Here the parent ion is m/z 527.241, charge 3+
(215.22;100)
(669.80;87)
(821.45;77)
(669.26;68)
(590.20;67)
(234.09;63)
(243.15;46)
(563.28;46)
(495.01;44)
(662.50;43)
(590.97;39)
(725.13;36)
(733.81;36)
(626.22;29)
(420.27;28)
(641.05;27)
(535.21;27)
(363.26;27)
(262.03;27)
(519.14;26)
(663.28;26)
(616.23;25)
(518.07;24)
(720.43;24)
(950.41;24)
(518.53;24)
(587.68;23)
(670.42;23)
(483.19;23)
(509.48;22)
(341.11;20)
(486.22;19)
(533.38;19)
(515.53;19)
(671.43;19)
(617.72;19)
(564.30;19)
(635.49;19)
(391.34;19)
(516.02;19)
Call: LESADNETGKDGESK, almost certain, 99%
Mods: none
Molecular formula: C62H102N18O30
Theoretical neutral mass: 1578.7009 Da
Intensity explained: 45%
Cleavages seen: 11 of 14
Observed mass: 1578.701 Da
Ions assigned:
| m/z | ion |
|---|---|
| 234.09 | y2 |
| 363.26 | y3 |
| 420.27 | y4 |
| 535.21 | y5 |
| 720.43 | y7 |
| 821.45 | y8 |
| 950.41 | y9 |
| 590.20 | y11^2 |
| 626.22 | y12^2 |
| 669.26 | y13^2 |
| 733.81 | y14^2 |
| 243.15 | b2 |
| 215.22 | a2 |

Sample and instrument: The material is from Arabidopsis thaliana. Protease for the digest: trypsin. Data were collected with HCD fragmentation on Orbitrap Fusion. Fragment masses are of low resolution, good to about 0.5 m/z.